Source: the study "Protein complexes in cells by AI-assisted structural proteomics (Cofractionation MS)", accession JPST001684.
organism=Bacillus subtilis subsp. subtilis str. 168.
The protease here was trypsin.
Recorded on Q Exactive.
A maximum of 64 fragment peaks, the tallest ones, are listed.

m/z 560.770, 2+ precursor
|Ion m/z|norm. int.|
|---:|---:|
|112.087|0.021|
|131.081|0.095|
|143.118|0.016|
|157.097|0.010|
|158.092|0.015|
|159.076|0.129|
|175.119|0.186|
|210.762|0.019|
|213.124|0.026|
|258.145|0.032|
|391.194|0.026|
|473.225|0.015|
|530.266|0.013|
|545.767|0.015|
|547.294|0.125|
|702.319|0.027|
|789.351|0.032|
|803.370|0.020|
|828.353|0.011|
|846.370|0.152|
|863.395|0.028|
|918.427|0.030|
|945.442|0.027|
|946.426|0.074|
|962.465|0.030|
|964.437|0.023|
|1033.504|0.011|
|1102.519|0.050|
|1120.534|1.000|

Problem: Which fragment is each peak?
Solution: 175.12 (y1 +R) | 391.19 (y3 +SE) | 547.29 (y4 +R) | 863.40 (y8) | 962.47 (y9 +V) | 1033.50 (y10 +A) | 159.08 (b2 +SA) | 258.15 (b3 +V) | 946.43 (b10) | 158.09 (y1-NH3) | 530.27 (y4-NH3) | 702.32 (y6-NH3) | 789.35 (y7-NH3) | 846.37 (y8-NH3) | 945.44 (y9-NH3) | 473.23 (y9-NH3++) | 131.08 (a2) | 918.43 (a10) | 1120.53 (precursor) | 157.10 (int VG) | 112.09 (imm(R-NH3))

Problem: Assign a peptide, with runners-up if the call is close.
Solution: SAVGSGDRSER, very strong

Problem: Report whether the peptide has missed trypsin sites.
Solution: 1: after R8.

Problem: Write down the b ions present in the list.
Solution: b2, b3 and b10.

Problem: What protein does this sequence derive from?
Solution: Peptide chain release factor 1 (prfA, P45872), residues 294 to 304.

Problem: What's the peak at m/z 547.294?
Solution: For m/z 547.294, the assignment is y4: the last 4 residues (RSER), charge 1+.